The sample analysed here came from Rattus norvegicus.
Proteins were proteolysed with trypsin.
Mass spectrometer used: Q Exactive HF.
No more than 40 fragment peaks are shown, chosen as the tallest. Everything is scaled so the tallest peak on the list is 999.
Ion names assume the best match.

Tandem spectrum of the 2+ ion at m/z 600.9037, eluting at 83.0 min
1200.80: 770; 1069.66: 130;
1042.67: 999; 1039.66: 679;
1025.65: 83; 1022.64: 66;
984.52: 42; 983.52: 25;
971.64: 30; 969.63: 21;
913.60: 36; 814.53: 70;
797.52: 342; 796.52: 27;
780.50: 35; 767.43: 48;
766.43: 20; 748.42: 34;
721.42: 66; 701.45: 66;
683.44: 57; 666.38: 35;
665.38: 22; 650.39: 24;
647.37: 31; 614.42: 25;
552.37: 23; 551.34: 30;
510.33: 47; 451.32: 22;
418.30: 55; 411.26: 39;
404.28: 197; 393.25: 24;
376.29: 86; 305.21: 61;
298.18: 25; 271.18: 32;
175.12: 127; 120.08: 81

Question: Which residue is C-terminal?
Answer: Arginine, R.

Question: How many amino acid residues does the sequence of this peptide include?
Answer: It has 8 residues.

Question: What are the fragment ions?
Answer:
175.12 → y1
271.18 → y2-NH3
298.18 → PIS internal
305.21 → whole tag
376.29 → a1
404.28 → b1
411.26 → PISL internal
510.33 → PISLV internal
614.42 → b3
683.44 → b4-H2O
701.45 → b4
780.50 → y7-NH3
796.52 → b5-H2O
797.52 → y7
814.53 → b5
913.60 → b6
1200.80 → precursor

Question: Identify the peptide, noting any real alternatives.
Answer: [TMTpro]-VPISLVLR, secure